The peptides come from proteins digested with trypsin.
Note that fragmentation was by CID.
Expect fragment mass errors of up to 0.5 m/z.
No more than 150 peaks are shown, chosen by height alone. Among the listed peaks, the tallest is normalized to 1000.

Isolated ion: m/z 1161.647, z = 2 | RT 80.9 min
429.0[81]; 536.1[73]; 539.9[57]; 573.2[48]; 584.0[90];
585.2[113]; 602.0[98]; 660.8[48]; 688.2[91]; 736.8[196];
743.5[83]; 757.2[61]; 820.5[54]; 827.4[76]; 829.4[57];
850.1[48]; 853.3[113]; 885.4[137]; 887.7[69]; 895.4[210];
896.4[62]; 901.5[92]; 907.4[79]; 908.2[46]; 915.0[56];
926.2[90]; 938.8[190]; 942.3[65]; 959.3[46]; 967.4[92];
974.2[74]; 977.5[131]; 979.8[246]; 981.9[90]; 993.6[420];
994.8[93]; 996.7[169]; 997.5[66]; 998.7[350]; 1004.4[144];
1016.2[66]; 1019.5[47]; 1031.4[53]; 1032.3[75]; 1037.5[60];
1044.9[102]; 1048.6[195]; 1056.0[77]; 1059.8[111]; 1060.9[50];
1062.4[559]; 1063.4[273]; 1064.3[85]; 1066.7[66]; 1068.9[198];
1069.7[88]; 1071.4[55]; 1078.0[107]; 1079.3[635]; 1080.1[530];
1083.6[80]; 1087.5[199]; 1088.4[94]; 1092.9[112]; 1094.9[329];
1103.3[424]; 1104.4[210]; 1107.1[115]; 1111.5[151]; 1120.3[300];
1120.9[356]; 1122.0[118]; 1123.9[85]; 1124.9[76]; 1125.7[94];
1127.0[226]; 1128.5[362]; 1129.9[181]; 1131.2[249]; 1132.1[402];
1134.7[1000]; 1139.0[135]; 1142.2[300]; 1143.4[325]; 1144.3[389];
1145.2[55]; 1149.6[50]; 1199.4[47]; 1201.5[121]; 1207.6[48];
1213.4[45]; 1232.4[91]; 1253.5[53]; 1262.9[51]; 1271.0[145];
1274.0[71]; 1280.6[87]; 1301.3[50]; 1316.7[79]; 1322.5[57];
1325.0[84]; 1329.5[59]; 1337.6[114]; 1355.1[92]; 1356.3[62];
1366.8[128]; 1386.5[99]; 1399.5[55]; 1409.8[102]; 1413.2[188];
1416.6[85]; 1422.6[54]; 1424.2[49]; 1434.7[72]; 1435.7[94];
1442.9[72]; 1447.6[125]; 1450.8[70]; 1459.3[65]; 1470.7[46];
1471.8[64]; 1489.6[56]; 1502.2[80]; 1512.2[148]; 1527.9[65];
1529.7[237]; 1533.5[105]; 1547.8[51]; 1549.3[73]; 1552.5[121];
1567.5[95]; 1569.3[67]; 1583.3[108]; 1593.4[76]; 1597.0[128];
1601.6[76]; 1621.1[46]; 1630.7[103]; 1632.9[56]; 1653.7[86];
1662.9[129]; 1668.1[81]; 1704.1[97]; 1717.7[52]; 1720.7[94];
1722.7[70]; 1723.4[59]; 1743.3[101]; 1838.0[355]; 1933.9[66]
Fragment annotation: 993.6 [y11], 994.8 [y11 M+1], 1044.9 [y23^2], 1092.9 [y12], 1149.6 [y13], 1280.6 [y14], 1329.5 [b14], 1386.5 [b15], 1450.8 [y16], 1547.8 [y17], 1653.7 [b18], 1662.9 [y18], 1838.0 [b20]
Putative IDs:
1) SFVAVGVDPAVMGVGPAVAIPAAVK (high, 90%)
Mods: none | Calculated mass: 2321.2817 Da | Backbone bonds with an ion: 11 of 24 | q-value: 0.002 | Precursor neutral mass: 2321.279 Da